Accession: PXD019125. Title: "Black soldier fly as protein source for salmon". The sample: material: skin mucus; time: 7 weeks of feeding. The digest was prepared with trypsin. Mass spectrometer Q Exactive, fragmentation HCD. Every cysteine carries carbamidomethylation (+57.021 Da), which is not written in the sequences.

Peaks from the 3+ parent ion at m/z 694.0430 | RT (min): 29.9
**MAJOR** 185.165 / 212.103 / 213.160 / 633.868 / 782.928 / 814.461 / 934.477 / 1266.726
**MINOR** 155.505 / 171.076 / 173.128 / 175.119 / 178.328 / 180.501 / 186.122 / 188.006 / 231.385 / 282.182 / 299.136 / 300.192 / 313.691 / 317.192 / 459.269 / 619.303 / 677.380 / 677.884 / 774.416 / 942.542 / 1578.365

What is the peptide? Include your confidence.
VLSTDPNSPNLKNQLAAAAR
Assignment confidence: confident

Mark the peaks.
175.12: y1+; 185.17: a2+; 212.10: internal-PN; 213.16: b2+; 282.18: b3-H2O+; 299.14: internal-PNS; 300.19: b3+; 317.19: y3+; 459.27: y5+; 633.87: y12++; 677.38: y13++; 677.88: y13++ 13C; 774.42: y15-NH3++; 782.93: y15++; 814.46: y8+; 934.48: y18++; 942.54: y9+; 1266.73: y12+

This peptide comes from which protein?
Talin-1 isoform X1 (tln1, A0ABM3CSR7), residues 1342 to 1361.

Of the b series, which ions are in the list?
b2 and b3.

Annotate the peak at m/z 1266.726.
Peak m/z 1266.726 -> y12+: the last 12 residues (PNLKNQLAAAAR), charge 1+.